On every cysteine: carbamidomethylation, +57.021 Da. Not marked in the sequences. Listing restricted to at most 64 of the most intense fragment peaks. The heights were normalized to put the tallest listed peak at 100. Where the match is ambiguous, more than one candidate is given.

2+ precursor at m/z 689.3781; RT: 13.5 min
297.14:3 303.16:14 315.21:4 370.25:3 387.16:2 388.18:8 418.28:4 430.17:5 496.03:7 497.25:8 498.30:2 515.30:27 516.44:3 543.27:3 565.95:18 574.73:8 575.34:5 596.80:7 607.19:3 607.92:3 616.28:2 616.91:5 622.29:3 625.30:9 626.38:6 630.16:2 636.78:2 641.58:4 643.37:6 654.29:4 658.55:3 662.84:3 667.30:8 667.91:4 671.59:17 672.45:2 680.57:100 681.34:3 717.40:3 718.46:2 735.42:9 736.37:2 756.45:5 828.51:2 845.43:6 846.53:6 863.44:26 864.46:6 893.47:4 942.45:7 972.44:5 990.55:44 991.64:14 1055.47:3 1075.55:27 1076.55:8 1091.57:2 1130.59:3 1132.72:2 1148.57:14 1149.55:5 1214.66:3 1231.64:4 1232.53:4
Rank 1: TKGTPHIQPN(deam)GVK [high, 99%]
Mods: deamidation on N10 | Formula: C60H100N18O19 | Bond coverage: 11 of 12 | Measured neutral mass: 1376.742 Da
Annotation:
- 303.16: y3
- 418.28: y4
- 515.30: y5
- 643.37: y6
- 756.45: y7
- 893.47: y8
- 990.55: y9
- 1091.57: y10
- 1148.57: y11
- 574.73: y11(2+)
- 388.18: b4
- 622.29: b6
- 735.42: b7
- 863.44: b8
- 1075.55: b10
- 1132.72: b11
- 1231.64: b12
- 497.25: y5-H2O
- 625.30: y6-H2O
- 1130.59: y11-H2O
- 565.95: y11-H2O(2+)
- 370.25: b4-H2O
- 717.40: b7-H2O
- 845.43: b8-H2O
- 846.53: b8-NH3
- 942.45: b9-H2O
- 1214.66: b12-NH3
- 680.57: precursor-H2O(2+)
- 516.44: y5 13C
- 736.37: b7 13C
- 864.46: b8 13C
- 991.64: y9 13C
- 1076.55: b10 13C
- 1149.55: y11 13C

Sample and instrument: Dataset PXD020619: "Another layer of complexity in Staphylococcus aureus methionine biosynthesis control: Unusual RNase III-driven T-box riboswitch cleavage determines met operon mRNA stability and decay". Source species: Staphylococcus aureus subsp. aureus str. Newman. Sample details: strain: Newman; material: cells; medium: chemically defined medium without methionine; treatment: methionine addition after methionine deprivation; dose: 10 mM methionine; time: 240 min after methionine addition; method: Orbitrap Elite, label-free. The protease here was trypsin. Acquired with CID fragmentation. Fragment m/z values are accurate only to about 0.5.